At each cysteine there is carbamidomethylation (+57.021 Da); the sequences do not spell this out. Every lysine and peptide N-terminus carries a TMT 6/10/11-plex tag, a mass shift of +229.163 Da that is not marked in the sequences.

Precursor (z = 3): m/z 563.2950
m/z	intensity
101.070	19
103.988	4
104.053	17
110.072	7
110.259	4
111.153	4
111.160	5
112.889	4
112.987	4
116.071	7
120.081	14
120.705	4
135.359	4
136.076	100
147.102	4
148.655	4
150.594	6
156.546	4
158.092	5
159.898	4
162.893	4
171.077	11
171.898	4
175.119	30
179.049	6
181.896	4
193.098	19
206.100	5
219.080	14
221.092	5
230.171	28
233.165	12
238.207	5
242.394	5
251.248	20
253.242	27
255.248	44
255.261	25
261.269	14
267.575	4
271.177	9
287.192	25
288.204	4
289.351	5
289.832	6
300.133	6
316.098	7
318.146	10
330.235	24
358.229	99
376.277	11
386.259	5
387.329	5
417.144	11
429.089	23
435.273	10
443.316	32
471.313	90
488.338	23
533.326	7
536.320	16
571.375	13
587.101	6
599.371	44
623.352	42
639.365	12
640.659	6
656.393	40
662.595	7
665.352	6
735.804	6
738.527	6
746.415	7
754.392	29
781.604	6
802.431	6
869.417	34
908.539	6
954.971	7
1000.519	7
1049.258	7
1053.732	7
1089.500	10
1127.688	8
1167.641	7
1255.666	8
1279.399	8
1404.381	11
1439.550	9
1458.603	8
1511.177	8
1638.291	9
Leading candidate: GALQGYDMSTFIR
Conf.: very high, 99%
Molecular formula: C72[13C]4H119N18[15N]O22S | Theoretical neutral mass: 1686.8602 Da | Error: +1.7 ppm | Intensity explained: 60% | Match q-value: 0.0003 | Protein match: Si:ch211-200p22.4 (A0A3Q2CSR4) | Species: Cyprinodon variegatus | Observed mass: 1686.863 Da | Stretches of unproven order: none
Fragment ions:
  101.070 Q immonium
  104.053 M immonium
  120.081 F immonium
  136.076 Y immonium
  158.092 y1-17
  175.119 y1
  193.098 internal GY-28
  219.080 internal MS
  221.092 internal GY
  230.171 intact tag
  271.177 y2-17
  287.192 b1
  288.204 y2
  330.235 a2
  358.229 b2
  435.273 y3
  443.316 a3
  471.313 b3
  536.320 y4
  571.375 a4
  599.371 b4
  623.352 y5
  639.365 b5-17
  656.393 b5
  754.392 y6
  802.431 b6-17
  869.417 y7
  1089.500 y9

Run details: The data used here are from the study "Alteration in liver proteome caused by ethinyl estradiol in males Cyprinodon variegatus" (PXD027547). The biological source of the sample is Cyprinodon variegatus. The sample: run type: fraction series; material: liver; sex: male; TMT mix: 5 ethinyl estradiol 100 ng/L pools and 5 solvent control (DMSO) pools; time: 7 days exposure. Protein digestion was performed with trypsin. Instrument = LTQ Orbitrap Elite.